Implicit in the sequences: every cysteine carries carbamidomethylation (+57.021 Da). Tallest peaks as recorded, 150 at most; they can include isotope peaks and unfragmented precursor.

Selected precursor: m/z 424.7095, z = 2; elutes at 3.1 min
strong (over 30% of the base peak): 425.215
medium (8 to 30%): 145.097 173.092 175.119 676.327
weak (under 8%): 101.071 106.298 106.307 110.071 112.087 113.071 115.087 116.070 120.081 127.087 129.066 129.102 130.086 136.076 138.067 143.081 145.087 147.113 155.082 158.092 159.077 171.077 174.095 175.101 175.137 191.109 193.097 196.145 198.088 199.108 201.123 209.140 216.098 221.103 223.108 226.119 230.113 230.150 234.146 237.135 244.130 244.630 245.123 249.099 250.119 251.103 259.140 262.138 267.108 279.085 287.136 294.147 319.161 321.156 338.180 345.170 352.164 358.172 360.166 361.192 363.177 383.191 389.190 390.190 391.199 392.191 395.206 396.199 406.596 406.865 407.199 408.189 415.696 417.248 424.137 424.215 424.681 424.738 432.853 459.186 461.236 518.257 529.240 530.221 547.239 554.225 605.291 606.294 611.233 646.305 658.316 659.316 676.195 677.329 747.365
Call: TAASGAAGDK, very strong
Molecular formula: C33H57N11O15
Share of listed intensity explained: 27%
Bond coverage: 8 of 9
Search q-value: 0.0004
Protein: Cytoskeleton-associated protein 5 (CKAP5, Q14008)
Taxon: Homo sapiens
Order not shown by the fragments: none
Assigned peaks:
129.102,y1-H2O
130.086,y1-NH3
145.097,a2
147.113,y1
155.082,b2-H2O
173.092,b2
174.095,b2 isotope
198.088,internal ASG-H2O
216.098,internal ASG
226.119,b3-H2O
230.113,internal AAS
244.130,b3
262.138,y2
287.136,internal AASG
319.161,y3
461.236,y5
518.257,y6
605.291,y7
606.294,y7 isotope
658.316,y8-H2O
659.316,y8-H2O isotope
676.327,y8
677.329,y8 isotope
747.365,y9

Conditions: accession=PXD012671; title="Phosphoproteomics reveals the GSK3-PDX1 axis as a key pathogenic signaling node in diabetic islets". Species in the dataset: Homo sapiens and Mus musculus. Digestion was done with trypsin. The peptide ions were fragmented by HCD; the mass spectrometer was Q Exactive.